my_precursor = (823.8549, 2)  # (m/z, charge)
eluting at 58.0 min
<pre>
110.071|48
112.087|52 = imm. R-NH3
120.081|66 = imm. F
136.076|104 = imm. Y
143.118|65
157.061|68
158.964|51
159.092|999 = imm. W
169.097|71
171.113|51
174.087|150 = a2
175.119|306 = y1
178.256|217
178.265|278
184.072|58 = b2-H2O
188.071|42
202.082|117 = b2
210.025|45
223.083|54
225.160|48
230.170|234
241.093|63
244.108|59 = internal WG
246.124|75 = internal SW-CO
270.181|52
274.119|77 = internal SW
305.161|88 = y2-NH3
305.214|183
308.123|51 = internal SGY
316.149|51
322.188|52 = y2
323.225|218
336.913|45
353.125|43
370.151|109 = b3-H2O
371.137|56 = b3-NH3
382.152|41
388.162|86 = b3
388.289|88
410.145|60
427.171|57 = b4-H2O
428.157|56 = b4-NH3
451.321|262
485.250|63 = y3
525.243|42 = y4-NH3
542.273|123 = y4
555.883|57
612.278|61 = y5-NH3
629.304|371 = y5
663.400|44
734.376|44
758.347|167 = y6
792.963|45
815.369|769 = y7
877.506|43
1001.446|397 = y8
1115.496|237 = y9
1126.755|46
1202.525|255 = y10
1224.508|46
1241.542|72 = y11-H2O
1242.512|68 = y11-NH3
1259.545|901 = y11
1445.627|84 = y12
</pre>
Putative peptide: NSWGSNWGESGYFR
Assignment confidence: very high
Mods: none | Elemental formula: C74H95N21O23 | Calculated monoisotopic mass: 1645.6910 Da | Explained intensity: 70% | Backbone bonds with an ion: 12 of 13 | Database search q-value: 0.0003 | Species: Mus musculus | Observed mass: 1645.695 Da

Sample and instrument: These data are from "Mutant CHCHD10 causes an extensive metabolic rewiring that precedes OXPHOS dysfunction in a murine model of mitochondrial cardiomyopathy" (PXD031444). Sample source (organism): Mus musculus. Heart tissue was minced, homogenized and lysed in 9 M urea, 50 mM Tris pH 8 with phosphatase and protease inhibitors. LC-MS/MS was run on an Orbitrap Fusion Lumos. Protease: trypsin. The peptide ions were fragmented by HCD; the mass spectrometer was Orbitrap Fusion Lumos.